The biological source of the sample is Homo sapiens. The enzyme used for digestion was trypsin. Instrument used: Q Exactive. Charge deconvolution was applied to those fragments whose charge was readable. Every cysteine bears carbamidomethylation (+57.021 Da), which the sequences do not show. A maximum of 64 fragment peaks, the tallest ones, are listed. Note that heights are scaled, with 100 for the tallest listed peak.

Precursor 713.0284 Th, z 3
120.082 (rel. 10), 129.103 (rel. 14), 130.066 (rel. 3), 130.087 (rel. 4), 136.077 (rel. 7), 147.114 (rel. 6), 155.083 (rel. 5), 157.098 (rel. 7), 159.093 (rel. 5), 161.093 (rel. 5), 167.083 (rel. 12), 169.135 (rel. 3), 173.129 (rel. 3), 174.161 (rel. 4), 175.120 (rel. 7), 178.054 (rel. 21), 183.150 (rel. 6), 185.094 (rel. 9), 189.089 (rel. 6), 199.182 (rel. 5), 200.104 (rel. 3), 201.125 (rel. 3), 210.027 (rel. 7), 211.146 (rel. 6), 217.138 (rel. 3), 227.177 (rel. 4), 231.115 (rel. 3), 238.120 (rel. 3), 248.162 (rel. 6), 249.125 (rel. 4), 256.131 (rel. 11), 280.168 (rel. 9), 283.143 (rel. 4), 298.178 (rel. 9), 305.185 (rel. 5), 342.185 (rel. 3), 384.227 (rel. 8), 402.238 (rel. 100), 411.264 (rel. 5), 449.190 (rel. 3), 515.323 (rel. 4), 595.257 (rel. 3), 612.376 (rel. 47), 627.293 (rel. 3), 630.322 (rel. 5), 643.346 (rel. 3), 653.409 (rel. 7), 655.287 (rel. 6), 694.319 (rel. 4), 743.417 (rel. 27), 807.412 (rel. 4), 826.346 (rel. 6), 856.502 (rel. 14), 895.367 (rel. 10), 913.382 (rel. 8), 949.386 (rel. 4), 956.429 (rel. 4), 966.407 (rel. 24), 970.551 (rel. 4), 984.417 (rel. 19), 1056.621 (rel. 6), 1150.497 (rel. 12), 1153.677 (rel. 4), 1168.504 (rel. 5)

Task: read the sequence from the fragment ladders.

The precursor ion at m/z 713.0284 carries charge 3+, so its neutral mass is 2136.063 Da.

y series, read from the C-terminus, starting from water plus a proton (19.018):
y1 147.114: +128.096 = K
y2 248.162: +101.048 = T
y3 305.185: +57.023 = G
y4 402.238: +97.053 = P
y5 515.323: +113.085 = L/I
y6 612.376: +97.053 = P
y7 743.417: +131.041 = M
y8 856.502: +113.085 = L/I
y10 1056.621: +200.119 = maybe L/I + S, or T + V; order not shown
y11 1153.677: +97.056 = P
The whole peptide (MH+) lies 983.39 above the last y ion, matching a gap, left open

b ions: N-terminus first, starting mass one proton (1.007):
b2 189.089: +188.082 = maybe G + M, or S + T; order not shown
b ion 655.287: +466.198 = a gap, left open
b ion 826.346: +171.059 = maybe G + N; order not shown
b ion 913.382: +87.036 = S
b ion 984.417: +71.035 = A
b ion 1168.504: +184.087 = maybe P + S; order not shown

Joining the ladders at b 1168.504 and y 1056.621: 87.05 = S
Joining the ladders at b 1168.504 and y 856.502: 113.07 = L/I

That gives (188.082 Da)(466.198 Da)(171.059 Da)SAPSLLMPLPGTK; these steps do not settle the rest. Mass does not tell L from I, so L stands for either.

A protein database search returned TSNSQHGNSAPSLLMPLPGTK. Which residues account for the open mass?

- TS: calculated 188.080, observed 188.082
- NSQH: calculated 466.192, observed 466.198
- GN: calculated 171.064, observed 171.059
Calculated mass 2136.063 Da; observed 2136.063 Da.

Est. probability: 99%
Peak labels: y1-H2O at 129.103, y1-NH3 at 130.087, y1 at 147.114, internal PG at 155.083, internal PS-CO at 157.098, a2 at 161.093, internal PS-H2O at 167.083, internal SL-CO at 173.129, internal PL-CO at 183.150, internal PS at 185.094, b2 at 189.089, internal LL-CO at 199.182, internal SL at 201.125, internal PL at 211.146, internal LL at 227.177, internal SAP-H2O at 238.120, y2 at 248.162, internal SAP at 256.131, y6-NH3²⁺ at 298.178, y3 at 305.185, internal LMP at 342.185, y4-H2O at 384.227, y4 at 402.238, internal PSLL at 411.264, y5 at 515.323, y6 at 612.376, a6 at 627.293, b6 at 655.287, y7 at 743.417, b8 at 826.346, y8 at 856.502, b9-H2O at 895.367, b9 at 913.382, a10 at 956.429, b10-H2O at 966.407, b10 at 984.417, y10 at 1056.621, b12-H2O at 1150.497, y11 at 1153.677, b12 at 1168.504